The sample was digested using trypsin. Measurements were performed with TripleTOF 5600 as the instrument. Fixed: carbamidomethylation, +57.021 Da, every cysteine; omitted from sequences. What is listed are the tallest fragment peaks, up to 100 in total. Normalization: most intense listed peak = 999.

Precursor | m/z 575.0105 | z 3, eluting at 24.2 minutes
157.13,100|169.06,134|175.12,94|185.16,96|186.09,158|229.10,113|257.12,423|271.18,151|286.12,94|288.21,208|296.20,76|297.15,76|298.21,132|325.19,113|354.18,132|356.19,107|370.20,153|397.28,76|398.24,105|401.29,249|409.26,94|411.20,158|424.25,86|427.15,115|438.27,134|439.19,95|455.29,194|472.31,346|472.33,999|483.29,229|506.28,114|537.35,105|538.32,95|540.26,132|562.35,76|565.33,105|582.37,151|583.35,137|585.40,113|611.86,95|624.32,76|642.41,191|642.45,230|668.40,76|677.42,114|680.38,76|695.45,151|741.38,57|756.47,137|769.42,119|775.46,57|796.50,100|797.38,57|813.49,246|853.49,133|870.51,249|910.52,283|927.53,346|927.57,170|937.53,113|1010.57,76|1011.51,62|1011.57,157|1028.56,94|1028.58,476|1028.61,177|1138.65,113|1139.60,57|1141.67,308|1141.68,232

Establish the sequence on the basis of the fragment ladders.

Given a precursor m/z of 575.0105 and a charge of 3+, the neutral mass equals 1722.010 Da.

Starting from water plus a proton (19.018), the y series reads from the C-terminus:
y1 175.12: +156.10 = R
y2 288.21: +113.09 = L/I
y3 401.29: +113.08 = L/I
y4 472.33: +71.04 = A
y5 585.40: +113.07 = L/I
y7 756.47: +171.07 = a gap (could be G + N, in either order)
y8 813.49: +57.02 = G
y9 870.51: +57.02 = G
y10 927.53: +57.02 = G
y11 1028.58: +101.05 = T
y12 1141.67: +113.09 = L/I
MH+ - last y ion: 581.35 = a gap that this step does not resolve

Starting from a proton (1.007), the b series reads from the N-terminus:
b2 186.09: +185.08 = a gap (could be A + N, or G + Q, in either order)
b3 257.12: +71.03 = A
b4 370.20: +113.08 = L/I
b5 483.29: +113.09 = L/I
b6 582.37: +99.08 = V
b7 695.45: +113.08 = L/I
b8 796.50: +101.05 = T

Sequence with mass gaps: (185.08 Da)ALLVLTGGG(171.07 Da)LALLR. Each L may be isoleucine.

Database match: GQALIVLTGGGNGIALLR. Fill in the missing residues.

Gap 185.08 -> GQ (185.080)
Gap 171.07 -> NG (171.064)
Whole peptide: calculated 1722.015 Da, measured 1722.010.

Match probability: 0.99
What each peak is: 169.06 b2-NH3, 175.12 y1, 186.09 b2, 257.12 b3, 271.18 y2-NH3, 286.12 internal GGGN, 288.21 y2, 298.21 internal ALI, 356.19 internal NGIA, 370.20 b4, 397.28 internal ALIV, 401.29 y3, 455.29 y4-NH3, 472.33 y4, 483.29 b5, 506.28 y11-NH3²⁺, 562.35 y12-H2O²⁺, 565.33 b6-NH3, 582.37 b6, 585.40 y5, 611.86 y13-H2O²⁺, 642.45 y6, 668.40 y14-H2O²⁺, 677.42 y14²⁺, 695.45 b7, 756.47 y7, 796.50 b8, 813.49 y8, 853.49 b9, 870.51 y9, 910.52 b10, 927.53 y10, 1010.57 y11-H2O, 1011.57 y11-NH3, 1028.58 y11, 1138.65 b13, 1141.67 y12